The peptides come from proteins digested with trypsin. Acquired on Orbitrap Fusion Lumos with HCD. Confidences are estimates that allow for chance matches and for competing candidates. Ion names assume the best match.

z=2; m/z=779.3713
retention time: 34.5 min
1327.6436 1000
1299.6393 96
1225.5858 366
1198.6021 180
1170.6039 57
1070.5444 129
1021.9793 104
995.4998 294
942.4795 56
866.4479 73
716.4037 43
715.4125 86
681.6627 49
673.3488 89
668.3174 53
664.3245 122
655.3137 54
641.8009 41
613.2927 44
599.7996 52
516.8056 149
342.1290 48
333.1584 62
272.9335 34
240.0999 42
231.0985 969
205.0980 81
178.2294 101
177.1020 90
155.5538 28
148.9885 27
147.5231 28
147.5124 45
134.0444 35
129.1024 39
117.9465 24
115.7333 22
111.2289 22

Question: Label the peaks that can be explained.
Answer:
mz,ion
134.0444,y1 +D
231.0985,y2 +P
1225.5858,y11
613.2927,y11^2+
205.0980,b2 +GF
333.1584,b3 +Q
673.3488,b6 +PSR
942.4795,b9 +PTA
1070.5444,b10 +Q
1198.6021,b11 +Q
599.7996,b11^2+
1327.6436,b12 +E
664.3245,b12^2+
342.1290,y3-H2O
668.3174,y12-H2O^2+
655.3137,b12-H2O^2+
177.1020,a2
1170.6039,a11

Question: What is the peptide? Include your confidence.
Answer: GFQPSRPTAQQEPD (high, 99%)

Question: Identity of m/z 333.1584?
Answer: You are looking at b3 at m/z 333.1584, which corresponds to the first 3 residues (GFQ), charge 1+.

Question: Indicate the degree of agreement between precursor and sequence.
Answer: Using the theoretical m/z of 779.3682, one obtains an error of +3.9 ppm.

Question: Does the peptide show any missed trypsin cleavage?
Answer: There are none.